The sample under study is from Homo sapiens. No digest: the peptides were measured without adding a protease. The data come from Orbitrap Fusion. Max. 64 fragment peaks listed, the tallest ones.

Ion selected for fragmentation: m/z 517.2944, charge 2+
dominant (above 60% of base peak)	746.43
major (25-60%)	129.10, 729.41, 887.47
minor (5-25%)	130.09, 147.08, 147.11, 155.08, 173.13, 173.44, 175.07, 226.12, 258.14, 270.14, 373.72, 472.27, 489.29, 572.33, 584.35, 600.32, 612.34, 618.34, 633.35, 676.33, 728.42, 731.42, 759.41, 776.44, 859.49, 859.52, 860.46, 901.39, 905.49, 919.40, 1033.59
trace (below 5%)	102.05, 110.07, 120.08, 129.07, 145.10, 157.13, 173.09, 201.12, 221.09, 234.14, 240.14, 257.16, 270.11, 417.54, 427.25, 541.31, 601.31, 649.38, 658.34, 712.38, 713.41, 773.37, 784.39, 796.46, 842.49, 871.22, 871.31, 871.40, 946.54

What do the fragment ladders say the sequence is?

The precursor has m/z 517.2944 and charge 2+, which gives a neutral mass of 1032.574 Da.

Series: y; read from: C-terminus; start: water plus a proton (19.018):
y1 147.11: +128.09 = K
y? 649.38: +502.27 = a gap that this step does not resolve
y? 746.43: +97.05 = P
y? 859.52: +113.09 = L/I
y? 946.54: +87.02 = S
Step from the last y ion to MH+: 87.04 = S

b series | from N-terminus | start H+ (1.007):
b2 175.07: +174.06 = a gap that fits A + C, or S + S (order open)
b? 541.31: +366.24 = a gap that this step does not resolve
b? 612.34: +71.03 = A
b? 759.41: +147.07 = F
b? 887.47: +128.06 = Q
The last b ion falls 128.10 short of MH+ minus water, which corresponds to K

The complement of y 649.38 lies 156.10 from b 541.31: R

The sequence assigned to this spectrum is SSLPRAFQK, and its computed mass is 1032.572 Da. Note that the steps do not separate L from I.

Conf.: very strong, 99%
Peak identities: {"immonium F": 120.08, "y1-H2O": 129.10, "y1-NH3": 130.09, "a2": 147.08, "y1": 147.11, "internal SL-CO": 173.13, "b2": 175.07, "internal SL": 201.12, "y2-H2O": 257.16, "y2-NH3": 258.14, "b3-H2O": 270.14, "y6²⁺": 373.72, "internal PRAF": 472.27, "b5": 541.31, "a6": 584.35, "internal PRAFQ": 600.32, "b6": 612.34, "y5": 649.38, "y6-NH3": 729.41, "a7": 731.42, "y6": 746.43, "b7": 759.41, "y7-NH3": 842.49, "y7": 859.52, "b8": 887.47, "y8": 946.54}